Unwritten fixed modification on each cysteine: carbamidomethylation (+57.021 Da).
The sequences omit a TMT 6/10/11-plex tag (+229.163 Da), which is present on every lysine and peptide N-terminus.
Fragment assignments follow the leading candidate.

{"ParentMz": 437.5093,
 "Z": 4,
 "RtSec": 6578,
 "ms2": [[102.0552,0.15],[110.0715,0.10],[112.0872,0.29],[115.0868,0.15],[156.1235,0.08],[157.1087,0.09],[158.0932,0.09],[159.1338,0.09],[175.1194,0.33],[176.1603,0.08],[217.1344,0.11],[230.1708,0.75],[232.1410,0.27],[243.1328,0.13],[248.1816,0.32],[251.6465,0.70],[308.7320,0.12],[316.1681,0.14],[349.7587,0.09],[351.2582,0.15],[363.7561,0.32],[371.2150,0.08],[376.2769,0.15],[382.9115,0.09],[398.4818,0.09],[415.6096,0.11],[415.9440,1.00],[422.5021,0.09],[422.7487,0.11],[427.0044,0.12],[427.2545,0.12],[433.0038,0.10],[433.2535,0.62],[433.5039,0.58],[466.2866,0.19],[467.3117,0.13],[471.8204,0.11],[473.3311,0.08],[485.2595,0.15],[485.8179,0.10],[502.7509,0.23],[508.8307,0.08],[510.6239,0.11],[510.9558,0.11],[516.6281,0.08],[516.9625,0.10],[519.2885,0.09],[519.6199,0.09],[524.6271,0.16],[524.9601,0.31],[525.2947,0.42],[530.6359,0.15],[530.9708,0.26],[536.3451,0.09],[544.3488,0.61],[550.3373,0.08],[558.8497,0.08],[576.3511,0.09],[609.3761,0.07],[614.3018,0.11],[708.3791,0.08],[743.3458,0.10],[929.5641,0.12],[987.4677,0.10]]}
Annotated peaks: 175.1194 -> y1; 232.1410 -> y2; 251.6465 -> y4^2+; 316.1681 -> y5^2+; 502.7509 -> y8^2+; 558.8497 -> b5^2+; 157.1087 -> y1-H2O; 158.0932 -> y1-NH3; 371.2150 -> y3-NH3; 485.2595 -> y4-NH3; 243.1328 -> y4-NH3^2+; 614.3018 -> y5-NH3; 743.3458 -> y6-NH3; 987.4677 -> y8-NH3; 363.7561 -> b2-NH3^2+; 485.8179 -> b4-NH3^2+; 550.3373 -> b5-NH3^2+; 433.0038 -> parent-H2O^4+; 433.2535 -> parent-NH3^4+; 102.0552 -> Imm-E; 112.0872 -> Imm-R-NH3; 230.1708 -> cleaved tag; 433.5039 -> parent-NH3^4+ 13C
Best match: KRPFEENRGR
Estimated confidence: high
Other possibilities: nothing close
Modified residues: only the fixed ones
Elemental formula: C70[13C]8H129N23[15N]2O20
Theoretical neutral mass: 1746.0055 Da
Cleavages seen: 5 of 9
Protein match: Heterogeneous nuclear ribonucleoprotein U-like protein 1 (Hnrnpul1, Q8VDM6)
Order not shown by the fragments: K1-R2, P3-E5, N7-R8

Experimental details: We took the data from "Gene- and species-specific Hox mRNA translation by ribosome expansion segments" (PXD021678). Sample source (organism): Mus musculus. The study asks how a stem-loop in the 5' UTR of mouse Hoxa9 mRNA recruits ribosomes through rRNA expansion segment ES9S. RNA-protein complexes were pulled down with 4xS1m-aptamer fusion RNAs (Hoxa9 elements P3 and P4 in C3H/10T1/2 cell lysate; Hoxa9 IRES180 and an unrelated viral IRES in E11.5 embryo lysate) against an aptamer-only control, and quantified by TMT 6plex. 4xS1m aptamer RNA affinity pulldown from cryomilled lysates, RNase A elution, reduction/alkylation, trypsin digestion, C18 desalting, TMT 6plex labelling; nano-UPLC C18 180 min gradient, Orbitrap Elite data-dependent top-15 HCD. Sample details: strain: C3H/10T1/2; material: cell lysate; extract: 4xS1m aptamer RNA pulldown, RNase A eluate. The proteins were cleaved with trypsin. Mass spectrometer LTQ Orbitrap Elite, fragmentation HCD.